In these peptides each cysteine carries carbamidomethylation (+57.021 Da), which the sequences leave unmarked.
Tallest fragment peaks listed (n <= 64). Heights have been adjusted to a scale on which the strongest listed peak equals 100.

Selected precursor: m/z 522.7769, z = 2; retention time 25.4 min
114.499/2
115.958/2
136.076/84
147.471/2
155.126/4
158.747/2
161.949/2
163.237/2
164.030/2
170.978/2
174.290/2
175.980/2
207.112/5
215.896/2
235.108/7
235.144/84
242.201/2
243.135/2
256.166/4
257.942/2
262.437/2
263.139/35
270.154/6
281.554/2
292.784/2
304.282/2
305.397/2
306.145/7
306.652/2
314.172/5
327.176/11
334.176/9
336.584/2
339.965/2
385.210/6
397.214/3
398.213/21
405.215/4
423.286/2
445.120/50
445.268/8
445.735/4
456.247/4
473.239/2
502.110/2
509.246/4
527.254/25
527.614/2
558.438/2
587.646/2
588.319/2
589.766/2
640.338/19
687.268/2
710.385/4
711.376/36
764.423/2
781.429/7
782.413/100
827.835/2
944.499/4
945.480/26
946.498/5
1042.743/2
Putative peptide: VYAAIEAGDK[Label:13C(6)15N(2)], 0.99
PTMs: a heavy SILAC label on K10
Precursor error: +1.3 ppm
Intensity explained: 77%
Source protein: Small ribosomal subunit protein bS20 (rpsT, P0A7U9)
Species: Escherichia coli
Observed mass: 1043.539 Da
Order not shown by the fragments: none
Explained peaks: 136.08 -> Imm-Y; 155.13 -> y1; 207.11 -> internal-YA-28; 235.11 -> internal-YA; 235.14 -> a2; 243.14 -> internal-IE; 256.17 -> internal-AAI; 263.14 -> b2; 270.15 -> y2; 306.15 -> internal-YAA; 314.17 -> internal-AIE; 327.18 -> y3; 334.18 -> b3; 385.21 -> internal-AAIE; 398.21 -> y4; 405.22 -> b4; 473.24 -> y9^2; 509.25 -> y5-18; 527.25 -> y5; 640.34 -> y6; 711.38 -> y7; 782.41 -> y8; 945.48 -> y9

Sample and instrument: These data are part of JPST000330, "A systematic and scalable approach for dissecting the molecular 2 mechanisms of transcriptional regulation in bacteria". The specimen is from Escherichia coli. The study combines massively parallel reporter assays, DNA affinity chromatography with SILAC mass spectrometry, and information-theoretic modelling to dissect bacterial promoters in Escherichia coli. Promoter DNA regions, such as those of dgoR and purT, are used as baits to identify the transcription factors that bind them, with scrambled DNA as a control. Enzymatic digestion was performed using trypsin. Spectra were acquired by HCD fragmentation; the instrument was LTQ Orbitrap Elite.